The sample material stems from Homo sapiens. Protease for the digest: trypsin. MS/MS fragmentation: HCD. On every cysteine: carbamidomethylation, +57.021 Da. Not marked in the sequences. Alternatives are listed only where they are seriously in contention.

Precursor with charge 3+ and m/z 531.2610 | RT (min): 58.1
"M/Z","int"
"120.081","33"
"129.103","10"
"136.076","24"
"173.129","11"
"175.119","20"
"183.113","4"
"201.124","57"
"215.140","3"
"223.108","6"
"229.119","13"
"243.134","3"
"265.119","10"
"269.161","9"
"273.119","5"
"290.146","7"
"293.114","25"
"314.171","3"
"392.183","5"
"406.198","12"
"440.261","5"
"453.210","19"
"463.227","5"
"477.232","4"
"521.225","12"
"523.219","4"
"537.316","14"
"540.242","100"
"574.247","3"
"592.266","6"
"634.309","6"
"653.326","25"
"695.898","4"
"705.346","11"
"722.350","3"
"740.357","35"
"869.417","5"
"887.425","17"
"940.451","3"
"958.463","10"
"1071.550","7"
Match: DLYELAFSISYDR (secure, 99%)
Molecular formula: C73H106N16O24 | Calculated monoisotopic mass: 1590.7566 Da | Matched intensity: 86% | Bonds covered: 11 of 12 | Precursor neutral mass: 1590.761 Da
Ion assignments: 120.081 immonium F | 136.076 immonium Y | 175.119 y1+ | 201.124 a2+ | 215.140 int. EL-CO | 229.119 b2+ | 243.134 int. EL | 265.119 int. YE-CO | 273.119 y2-NH3+ | 290.146 y2+ | 293.114 int. YE | 314.171 int. ELA | 392.183 b3+ | 406.198 int. LYE | 453.210 y3+ | 477.232 int. YELA | 521.225 b4+ | 523.219 y4-NH3+ | 540.242 y4+ | 634.309 b5+ | 653.326 y5+ | 705.346 b6+ | 722.350 y6-H2O+ | 740.357 y6+ | 869.417 y7-H2O+ | 887.425 y7+ | 940.451 y8-H2O+ | 958.463 y8+ | 1071.550 y9+